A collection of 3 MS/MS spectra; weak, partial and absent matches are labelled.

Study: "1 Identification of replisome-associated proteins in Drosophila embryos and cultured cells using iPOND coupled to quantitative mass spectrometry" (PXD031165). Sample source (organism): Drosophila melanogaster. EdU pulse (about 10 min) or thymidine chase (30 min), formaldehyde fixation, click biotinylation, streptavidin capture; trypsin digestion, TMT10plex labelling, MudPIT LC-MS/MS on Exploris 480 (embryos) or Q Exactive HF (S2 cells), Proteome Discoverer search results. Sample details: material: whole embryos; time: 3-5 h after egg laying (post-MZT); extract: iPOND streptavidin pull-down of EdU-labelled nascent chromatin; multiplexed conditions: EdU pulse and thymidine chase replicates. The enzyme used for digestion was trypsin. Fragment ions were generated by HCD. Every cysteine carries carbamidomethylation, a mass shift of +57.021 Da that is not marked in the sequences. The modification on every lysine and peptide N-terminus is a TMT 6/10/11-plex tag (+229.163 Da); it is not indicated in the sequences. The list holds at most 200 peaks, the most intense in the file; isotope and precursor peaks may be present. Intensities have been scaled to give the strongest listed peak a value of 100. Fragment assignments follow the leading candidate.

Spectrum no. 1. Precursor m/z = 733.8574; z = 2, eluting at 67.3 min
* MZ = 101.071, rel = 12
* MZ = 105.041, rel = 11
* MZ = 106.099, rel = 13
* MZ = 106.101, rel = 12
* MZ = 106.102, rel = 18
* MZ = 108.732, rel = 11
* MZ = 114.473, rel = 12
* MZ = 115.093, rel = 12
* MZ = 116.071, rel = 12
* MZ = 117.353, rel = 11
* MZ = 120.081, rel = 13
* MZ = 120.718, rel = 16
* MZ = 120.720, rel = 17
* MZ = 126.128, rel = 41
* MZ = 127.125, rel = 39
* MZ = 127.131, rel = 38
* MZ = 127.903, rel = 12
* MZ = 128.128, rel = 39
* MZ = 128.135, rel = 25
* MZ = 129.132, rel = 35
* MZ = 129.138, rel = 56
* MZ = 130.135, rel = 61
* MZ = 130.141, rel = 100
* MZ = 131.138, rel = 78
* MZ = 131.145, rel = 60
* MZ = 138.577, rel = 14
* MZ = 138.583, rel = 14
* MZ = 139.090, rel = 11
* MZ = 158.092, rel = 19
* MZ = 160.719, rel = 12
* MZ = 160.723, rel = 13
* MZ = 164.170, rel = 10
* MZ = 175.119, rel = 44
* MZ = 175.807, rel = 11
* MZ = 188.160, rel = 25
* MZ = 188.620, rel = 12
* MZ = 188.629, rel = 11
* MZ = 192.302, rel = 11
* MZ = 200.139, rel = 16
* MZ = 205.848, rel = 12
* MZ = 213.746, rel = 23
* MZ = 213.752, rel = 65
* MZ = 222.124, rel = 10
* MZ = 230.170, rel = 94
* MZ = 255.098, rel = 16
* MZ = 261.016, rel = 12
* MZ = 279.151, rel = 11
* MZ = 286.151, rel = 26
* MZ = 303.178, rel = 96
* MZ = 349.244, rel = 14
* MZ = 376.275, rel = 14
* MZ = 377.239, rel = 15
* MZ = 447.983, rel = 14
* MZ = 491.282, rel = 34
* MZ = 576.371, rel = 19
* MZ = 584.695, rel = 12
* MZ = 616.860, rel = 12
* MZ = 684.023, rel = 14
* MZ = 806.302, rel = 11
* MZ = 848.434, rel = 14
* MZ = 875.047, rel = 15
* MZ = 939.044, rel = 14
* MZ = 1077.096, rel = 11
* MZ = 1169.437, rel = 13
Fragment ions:
175.119,y1
303.178,y2
377.239,b1
491.282,b2
848.434,b5
158.092,y1-NH3
286.151,y2-NH3
349.244,a1
576.371,a3
101.071,immonium Q
120.081,immonium F
230.170,cleaved tag
126.128,reporter ion
127.125,reporter ion
127.131,reporter ion
128.128,reporter ion
128.135,reporter ion
129.132,reporter ion
129.138,reporter ion
130.135,reporter ion
130.141,reporter ion
131.138,reporter ion
131.145,reporter ion
First choice: FNIEDNSDQR (0.75) or none of these (0.25)

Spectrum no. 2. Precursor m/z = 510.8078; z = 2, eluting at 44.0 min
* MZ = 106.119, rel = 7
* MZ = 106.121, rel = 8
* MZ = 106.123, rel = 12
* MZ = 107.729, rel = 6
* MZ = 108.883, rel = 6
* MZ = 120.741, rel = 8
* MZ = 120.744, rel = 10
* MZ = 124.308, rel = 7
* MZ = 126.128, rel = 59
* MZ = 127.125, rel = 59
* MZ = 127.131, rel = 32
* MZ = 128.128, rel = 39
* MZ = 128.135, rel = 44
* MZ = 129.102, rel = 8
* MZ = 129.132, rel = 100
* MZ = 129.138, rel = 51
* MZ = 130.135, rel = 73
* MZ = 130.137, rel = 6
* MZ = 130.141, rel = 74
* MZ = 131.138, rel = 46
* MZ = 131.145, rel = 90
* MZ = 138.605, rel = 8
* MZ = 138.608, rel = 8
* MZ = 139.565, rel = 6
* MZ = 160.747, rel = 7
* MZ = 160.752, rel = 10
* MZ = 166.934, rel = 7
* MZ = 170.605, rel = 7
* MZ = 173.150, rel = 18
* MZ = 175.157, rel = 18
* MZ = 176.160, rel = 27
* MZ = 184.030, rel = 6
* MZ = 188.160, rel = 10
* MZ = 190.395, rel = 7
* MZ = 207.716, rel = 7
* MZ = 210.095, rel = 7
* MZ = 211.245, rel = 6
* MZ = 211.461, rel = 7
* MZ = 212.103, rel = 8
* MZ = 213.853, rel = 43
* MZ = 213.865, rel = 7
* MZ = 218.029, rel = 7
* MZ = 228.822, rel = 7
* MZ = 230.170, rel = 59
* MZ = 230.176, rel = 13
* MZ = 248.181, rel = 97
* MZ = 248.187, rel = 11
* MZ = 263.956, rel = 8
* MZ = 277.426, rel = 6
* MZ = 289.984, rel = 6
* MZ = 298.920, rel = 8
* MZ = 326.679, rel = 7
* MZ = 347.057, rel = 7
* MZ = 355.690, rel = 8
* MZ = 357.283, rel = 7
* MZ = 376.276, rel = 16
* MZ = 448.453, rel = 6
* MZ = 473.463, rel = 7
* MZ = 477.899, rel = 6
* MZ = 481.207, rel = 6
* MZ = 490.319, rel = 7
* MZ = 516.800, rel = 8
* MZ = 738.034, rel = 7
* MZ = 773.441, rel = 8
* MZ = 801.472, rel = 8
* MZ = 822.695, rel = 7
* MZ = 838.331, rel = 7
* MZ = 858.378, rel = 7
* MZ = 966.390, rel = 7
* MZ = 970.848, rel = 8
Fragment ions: -
First choice: no peptide assigned

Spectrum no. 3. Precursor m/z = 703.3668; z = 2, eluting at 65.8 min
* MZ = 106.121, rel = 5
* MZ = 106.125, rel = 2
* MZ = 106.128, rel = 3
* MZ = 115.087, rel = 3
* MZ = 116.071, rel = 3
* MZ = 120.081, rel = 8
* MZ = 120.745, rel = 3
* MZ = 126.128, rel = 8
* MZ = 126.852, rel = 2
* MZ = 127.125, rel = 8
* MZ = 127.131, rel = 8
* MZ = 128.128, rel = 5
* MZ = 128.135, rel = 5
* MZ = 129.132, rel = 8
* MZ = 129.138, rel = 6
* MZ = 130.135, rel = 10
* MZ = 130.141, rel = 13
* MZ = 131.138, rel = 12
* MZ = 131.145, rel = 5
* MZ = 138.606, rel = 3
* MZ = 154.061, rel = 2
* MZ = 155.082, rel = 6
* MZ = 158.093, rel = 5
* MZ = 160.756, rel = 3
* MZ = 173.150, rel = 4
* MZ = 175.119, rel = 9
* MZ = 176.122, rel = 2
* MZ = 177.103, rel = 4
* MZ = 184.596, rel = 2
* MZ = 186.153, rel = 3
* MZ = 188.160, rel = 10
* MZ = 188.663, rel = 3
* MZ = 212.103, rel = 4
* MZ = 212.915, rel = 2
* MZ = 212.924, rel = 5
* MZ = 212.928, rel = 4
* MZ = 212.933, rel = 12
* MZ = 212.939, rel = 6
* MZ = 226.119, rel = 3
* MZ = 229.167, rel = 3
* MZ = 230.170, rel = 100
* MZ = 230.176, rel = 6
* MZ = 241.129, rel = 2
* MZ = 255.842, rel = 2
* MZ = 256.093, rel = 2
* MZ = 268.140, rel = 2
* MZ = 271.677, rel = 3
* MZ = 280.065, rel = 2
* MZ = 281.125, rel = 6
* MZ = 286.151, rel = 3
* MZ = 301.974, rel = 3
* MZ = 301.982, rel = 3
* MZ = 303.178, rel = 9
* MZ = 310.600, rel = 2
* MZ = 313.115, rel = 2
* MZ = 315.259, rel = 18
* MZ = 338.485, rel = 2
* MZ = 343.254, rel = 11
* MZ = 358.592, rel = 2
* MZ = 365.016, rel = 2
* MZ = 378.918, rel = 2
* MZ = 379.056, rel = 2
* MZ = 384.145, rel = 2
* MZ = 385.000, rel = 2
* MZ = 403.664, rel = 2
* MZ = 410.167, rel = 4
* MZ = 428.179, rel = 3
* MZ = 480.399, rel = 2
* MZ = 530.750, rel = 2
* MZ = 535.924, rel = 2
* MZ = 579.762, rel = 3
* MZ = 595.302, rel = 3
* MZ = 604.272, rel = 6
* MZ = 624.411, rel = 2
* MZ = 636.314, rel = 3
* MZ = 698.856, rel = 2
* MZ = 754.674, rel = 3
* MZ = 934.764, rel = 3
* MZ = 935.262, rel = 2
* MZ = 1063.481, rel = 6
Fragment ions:
175.119,y1
303.178,y2
636.314,y5
1063.481,y10
343.254,b1
158.093,y1-NH3
286.151,y2-NH3
315.259,a1
120.081,immonium F
230.170,cleaved tag
126.128,reporter ion
127.125,reporter ion
127.131,reporter ion
128.128,reporter ion
128.135,reporter ion
129.132,reporter ion
129.138,reporter ion
130.135,reporter ion
130.141,reporter ion
131.138,reporter ion
131.145,reporter ion
176.122,y1 isotope
First choice: IPGGSEGFEQR (0.60) or none of these (0.40)